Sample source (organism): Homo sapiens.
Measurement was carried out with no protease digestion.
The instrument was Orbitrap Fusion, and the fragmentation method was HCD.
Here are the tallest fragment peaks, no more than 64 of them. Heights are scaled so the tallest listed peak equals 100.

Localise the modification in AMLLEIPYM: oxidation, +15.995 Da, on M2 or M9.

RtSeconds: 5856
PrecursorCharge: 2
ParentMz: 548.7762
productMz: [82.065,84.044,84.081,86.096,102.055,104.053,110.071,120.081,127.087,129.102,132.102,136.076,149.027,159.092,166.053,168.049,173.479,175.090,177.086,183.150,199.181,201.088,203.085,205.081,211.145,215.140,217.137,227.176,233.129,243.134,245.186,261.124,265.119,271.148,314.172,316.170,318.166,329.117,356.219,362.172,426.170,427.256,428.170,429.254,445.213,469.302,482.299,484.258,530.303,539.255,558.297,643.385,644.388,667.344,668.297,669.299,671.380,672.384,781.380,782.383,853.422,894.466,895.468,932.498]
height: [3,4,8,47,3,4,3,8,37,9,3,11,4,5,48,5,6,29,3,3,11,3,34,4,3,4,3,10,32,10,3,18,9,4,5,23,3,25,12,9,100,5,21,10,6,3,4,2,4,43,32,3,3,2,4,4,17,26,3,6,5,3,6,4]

Looking at y1 at 166.053, y3 at 426.170 and y4 at 539.255, the match is with M9, not with M2. M9 bears the modification, and the peptide is AMLLEIPYM(+15.99).

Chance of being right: 99%
Peaks accounted for:
84.04,immonium E-H2O
86.10,immonium L/I
102.06,immonium E
104.05,immonium M
136.08,immonium Y
166.05,y1
175.09,a2
183.15,int(IP-CO)
199.18,int(LL-CO)
203.09,b2
211.15,int(IP)
215.14,int(LE-CO)
227.18,int(LL)
233.13,int(PY-CO)
243.13,int(LE)
261.12,int(PY)
265.12,y2-CH4SO
316.17,b3
329.12,y2
356.22,int(LLE)
362.17,y3-CH4SO
426.17,y3
429.25,b4
469.30,int(LLEI)
530.30,a5
539.26,y4
558.30,b5
643.39,a6
668.30,y5
671.38,b6
781.38,y6
894.47,y7